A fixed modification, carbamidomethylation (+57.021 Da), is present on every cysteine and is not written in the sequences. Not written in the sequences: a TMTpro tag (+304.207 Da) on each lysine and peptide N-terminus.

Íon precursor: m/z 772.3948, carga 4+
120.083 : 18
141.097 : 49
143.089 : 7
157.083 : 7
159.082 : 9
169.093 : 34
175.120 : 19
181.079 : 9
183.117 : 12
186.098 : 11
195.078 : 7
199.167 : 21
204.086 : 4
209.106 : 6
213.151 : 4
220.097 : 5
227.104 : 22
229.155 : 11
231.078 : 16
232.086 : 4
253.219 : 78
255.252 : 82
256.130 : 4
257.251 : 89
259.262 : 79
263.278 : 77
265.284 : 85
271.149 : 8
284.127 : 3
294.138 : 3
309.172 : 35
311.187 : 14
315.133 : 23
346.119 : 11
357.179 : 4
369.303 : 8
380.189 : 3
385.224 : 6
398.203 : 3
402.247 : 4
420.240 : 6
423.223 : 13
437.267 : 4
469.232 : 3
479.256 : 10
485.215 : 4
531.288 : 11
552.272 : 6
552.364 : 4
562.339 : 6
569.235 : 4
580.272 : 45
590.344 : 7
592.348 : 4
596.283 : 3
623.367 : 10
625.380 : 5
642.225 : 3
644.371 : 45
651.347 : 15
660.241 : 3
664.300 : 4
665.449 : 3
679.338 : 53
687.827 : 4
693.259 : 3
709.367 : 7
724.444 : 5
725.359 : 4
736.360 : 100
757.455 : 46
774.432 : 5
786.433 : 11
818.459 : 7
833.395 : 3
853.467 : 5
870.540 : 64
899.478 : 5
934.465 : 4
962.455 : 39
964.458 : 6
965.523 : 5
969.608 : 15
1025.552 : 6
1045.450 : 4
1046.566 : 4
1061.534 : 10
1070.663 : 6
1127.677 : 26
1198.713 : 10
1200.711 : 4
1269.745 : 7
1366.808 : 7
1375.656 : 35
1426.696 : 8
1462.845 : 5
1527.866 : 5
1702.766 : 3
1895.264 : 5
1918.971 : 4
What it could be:
- DCVGPEVENACANPAAGTVILLENLR	secure
Modified residues: only the fixed ones | Formula: C124[13C]7H217N35[15N]2O44S2 | Precursor mass error: +0.1 ppm | Intensity explained: 36% | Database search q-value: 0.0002 | Residues whose order the peaks leave open: P5-E6, E8-A10, C11-N13, N24-L25
Peak assignments:
m/z 175.120: y1
m/z 346.119: int NAC
m/z 357.179: int LEN
m/z 398.203: int PAAGT
m/z 402.247: y3
m/z 420.240: b1
m/z 531.288: y4
m/z 552.272: a2
m/z 580.272: b2
m/z 644.371: y5
m/z 651.347: a3
m/z 679.338: b3
m/z 736.360: b4
m/z 757.455: y6
m/z 870.540: y7
m/z 934.465: a6
m/z 962.455: b6
m/z 969.608: y8
m/z 1061.534: b7
m/z 1070.663: y9
m/z 1127.677: y10
m/z 1198.713: y11
m/z 1269.745: y12
m/z 1366.808: y13
m/z 1375.656: b10
m/z 1462.845: y14-H2O
Likely also present: DGIIDFTSGSELLITK, charge 3, m/z 773.11; its peaks: y2 552.364, b3 590.344, y3 665.449, b5 818.459, b6 965.523, b11 1426.696

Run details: Species: Cricetulus griseus. Conditions of this sample: run type: fraction series; strain: CHO-K1 GS; material: cells; extract: tryptic peptides, high pH reversed-phase fraction; fraction: fraction 3. The enzyme used for digestion was trypsin. Spectrometer: timsTOF Pro.